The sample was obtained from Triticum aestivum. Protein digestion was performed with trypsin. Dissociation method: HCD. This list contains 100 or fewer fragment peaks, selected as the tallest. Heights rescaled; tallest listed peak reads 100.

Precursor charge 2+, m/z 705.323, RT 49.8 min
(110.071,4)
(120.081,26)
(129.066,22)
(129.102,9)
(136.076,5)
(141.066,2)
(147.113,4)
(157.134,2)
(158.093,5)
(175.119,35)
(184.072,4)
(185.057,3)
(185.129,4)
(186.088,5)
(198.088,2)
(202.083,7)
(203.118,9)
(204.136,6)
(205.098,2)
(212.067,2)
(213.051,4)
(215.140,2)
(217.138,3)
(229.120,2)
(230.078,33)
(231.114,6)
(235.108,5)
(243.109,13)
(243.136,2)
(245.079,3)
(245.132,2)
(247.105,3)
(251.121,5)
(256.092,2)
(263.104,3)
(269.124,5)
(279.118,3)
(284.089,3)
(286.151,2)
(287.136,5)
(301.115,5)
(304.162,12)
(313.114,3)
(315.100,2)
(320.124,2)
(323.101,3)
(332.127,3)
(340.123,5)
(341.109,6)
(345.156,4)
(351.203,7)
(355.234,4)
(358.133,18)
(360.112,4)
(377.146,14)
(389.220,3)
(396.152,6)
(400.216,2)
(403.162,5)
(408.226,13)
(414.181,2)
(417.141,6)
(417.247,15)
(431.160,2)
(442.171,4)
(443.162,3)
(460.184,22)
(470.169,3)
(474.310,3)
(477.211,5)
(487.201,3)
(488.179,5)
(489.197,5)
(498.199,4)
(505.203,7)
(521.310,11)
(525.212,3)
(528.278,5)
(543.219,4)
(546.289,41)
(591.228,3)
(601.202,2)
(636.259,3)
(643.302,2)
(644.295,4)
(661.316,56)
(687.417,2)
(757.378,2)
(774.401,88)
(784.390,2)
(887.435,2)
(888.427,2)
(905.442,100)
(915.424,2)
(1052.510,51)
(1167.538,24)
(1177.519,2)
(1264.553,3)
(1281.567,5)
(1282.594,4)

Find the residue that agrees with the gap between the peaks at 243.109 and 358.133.
The residue matching the gap of 115.024 is aspartate (D), residue mass 115.027.

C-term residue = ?
R, that is, arginine.

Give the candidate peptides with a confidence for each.
1. GANDFMLDEIER 99%

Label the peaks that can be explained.
imm F = 120.081, b2 = 129.066, y1-NH3 = 158.093, y1 = 175.119, internal-AN = 186.088, internal-ND-CO = 202.083, internal-EI-CO = 215.140, internal-ML-CO = 217.138, internal-LD = 229.120, internal-ND = 230.078, internal-DF-CO = 235.108, b3 = 243.109, internal-EI = 243.136, internal-DE = 245.079, internal-ML = 245.132, internal-FM-CO = 251.121, internal-DF = 263.104, internal-FM = 279.118, y2-H2O = 286.151, y2-NH3 = 287.136, internal-AND = 301.115, y2 = 304.162, b4-H2O = 340.123, b4-NH3 = 341.109, b4 = 358.133, internal-NDF = 377.146, y3-NH3 = 400.216, y3 = 417.247, a5 = 477.211, internal-DEIE = 487.201, b5-NH3 = 488.179, b5 = 505.203, y4-H2O = 528.278, y4 = 546.289, y5-H2O = 643.302, y5-NH3 = 644.295, y5 = 661.316, y6-NH3 = 757.378, y6 = 774.401, y7-H2O = 887.435, y7 = 905.442, y8 = 1052.510, y9 = 1167.538, y10-NH3 = 1264.553

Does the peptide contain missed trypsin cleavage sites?
Missed cleavages: none.